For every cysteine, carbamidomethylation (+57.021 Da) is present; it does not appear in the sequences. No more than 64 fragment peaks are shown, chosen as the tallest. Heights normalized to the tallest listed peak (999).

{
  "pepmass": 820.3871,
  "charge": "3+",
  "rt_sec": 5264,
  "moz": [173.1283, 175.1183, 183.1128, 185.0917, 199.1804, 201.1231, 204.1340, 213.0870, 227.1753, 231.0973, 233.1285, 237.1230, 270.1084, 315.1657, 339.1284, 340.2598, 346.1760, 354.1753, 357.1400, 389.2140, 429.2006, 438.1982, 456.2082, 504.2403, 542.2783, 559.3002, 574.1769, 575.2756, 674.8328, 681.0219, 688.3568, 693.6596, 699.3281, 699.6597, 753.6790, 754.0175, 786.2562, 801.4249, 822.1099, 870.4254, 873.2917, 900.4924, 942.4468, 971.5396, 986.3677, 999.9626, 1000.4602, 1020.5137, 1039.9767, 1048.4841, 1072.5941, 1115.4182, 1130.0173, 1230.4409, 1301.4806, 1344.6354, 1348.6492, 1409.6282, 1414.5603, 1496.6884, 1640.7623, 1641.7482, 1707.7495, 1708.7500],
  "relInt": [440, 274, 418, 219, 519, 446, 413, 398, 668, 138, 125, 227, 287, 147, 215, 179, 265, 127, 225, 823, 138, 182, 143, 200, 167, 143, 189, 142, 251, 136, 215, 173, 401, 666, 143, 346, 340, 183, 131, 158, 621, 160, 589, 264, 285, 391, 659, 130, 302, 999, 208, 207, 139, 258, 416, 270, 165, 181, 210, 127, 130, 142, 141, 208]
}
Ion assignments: 204.1340 [y2], 389.2140 [y4], 504.2403 [y5], 575.2756 [y6], 688.3568 [y7], 1348.6492 [y13], 674.8328 [y13^2], 1640.7623 [y15], 870.4254 [y16^2], 942.4468 [y18^2], 999.9626 [y19^2], 1048.4841 [y20^2], 699.3281 [y20^3], 1130.0173 [y21^2], 753.6790 [y21^3], 201.1231 [b2], 315.1657 [y3-17], 429.2006 [y9-17^2], 1039.9767 [y20-17^2], 183.1128 [b2-18], 346.1760 [b3-18], 173.1283 [a2], 270.1084 [int. PDG], 357.1400 [int. PDGS], 456.2082 [int. PDGSV], 699.6597 [y20^3 isotope], 754.0175 [y21^3 isotope], 1000.4602 [y19^2 isotope]
Hits:
1) VTYPDGSVYEGNFRADLADGQGK - almost certain, 99%
Elemental formula: C107H159N29O38 | Monoisotopic mass: 2458.1401 Da | Precursor mass error: -0.2 ppm | Explained intensity: 53% | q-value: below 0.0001 | Protein: MORN repeat protein (SPO0425, Q5LWB7) | Organism: Ruegeria pomeroyi

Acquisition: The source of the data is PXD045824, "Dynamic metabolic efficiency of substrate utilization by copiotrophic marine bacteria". Species listed for the study: Alteromonas macleodii and Ruegeria pomeroyi DSS-3. The peptides result from digestion with trypsin. Measurements were performed with Orbitrap Fusion as the instrument.